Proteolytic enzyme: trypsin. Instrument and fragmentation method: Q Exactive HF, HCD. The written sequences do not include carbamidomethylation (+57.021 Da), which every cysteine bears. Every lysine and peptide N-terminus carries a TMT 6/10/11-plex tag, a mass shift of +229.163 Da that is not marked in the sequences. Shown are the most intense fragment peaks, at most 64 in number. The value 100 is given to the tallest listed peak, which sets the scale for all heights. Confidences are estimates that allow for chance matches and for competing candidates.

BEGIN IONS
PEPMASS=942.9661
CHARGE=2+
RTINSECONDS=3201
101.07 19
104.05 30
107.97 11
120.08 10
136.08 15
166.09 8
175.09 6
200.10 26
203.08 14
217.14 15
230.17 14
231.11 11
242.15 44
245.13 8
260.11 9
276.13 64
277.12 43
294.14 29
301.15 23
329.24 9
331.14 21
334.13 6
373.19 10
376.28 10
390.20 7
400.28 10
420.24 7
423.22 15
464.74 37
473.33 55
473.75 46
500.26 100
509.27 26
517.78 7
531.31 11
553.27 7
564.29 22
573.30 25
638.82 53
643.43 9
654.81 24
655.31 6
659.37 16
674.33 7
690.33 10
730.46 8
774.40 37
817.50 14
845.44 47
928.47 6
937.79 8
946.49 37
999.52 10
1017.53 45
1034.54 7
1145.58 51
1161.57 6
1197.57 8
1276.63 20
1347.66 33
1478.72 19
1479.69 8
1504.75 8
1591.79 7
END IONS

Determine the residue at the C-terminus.
Phenylalanine, F.

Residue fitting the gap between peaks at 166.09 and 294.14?
Observed 128.05, residue mass 128.06, matched to glutamine (Q).

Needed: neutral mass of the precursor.
In daltons, 1883.918, from (m/z − 1.00728) × 2.

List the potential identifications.
VAMQDATAQMAMLQF
P(correct): 0.99

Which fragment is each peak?
imm. Q: 101.07
imm. M: 104.05
imm. F: 120.08
y1+: 166.09
intact tag: 230.17
y2-H2O+: 276.13
y2-NH3+: 277.12
y2+: 294.14
int. TAQ: 301.15
b1+: 329.24
int. AMQ: 331.14
int. MAM: 334.13
int. MLQ: 373.19
y3-NH3+: 390.20
b2+: 400.28
b3+: 531.31
b4+: 659.37
b5+: 774.40
b6+: 845.44
b7-H2O+: 928.47
b7+: 946.49
b8-H2O+: 999.52
b8+: 1017.53
b9+: 1145.58
b10+: 1276.63
b11+: 1347.66
b13+: 1591.79

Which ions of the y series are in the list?
y1 and y2.

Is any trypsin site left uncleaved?
It has none.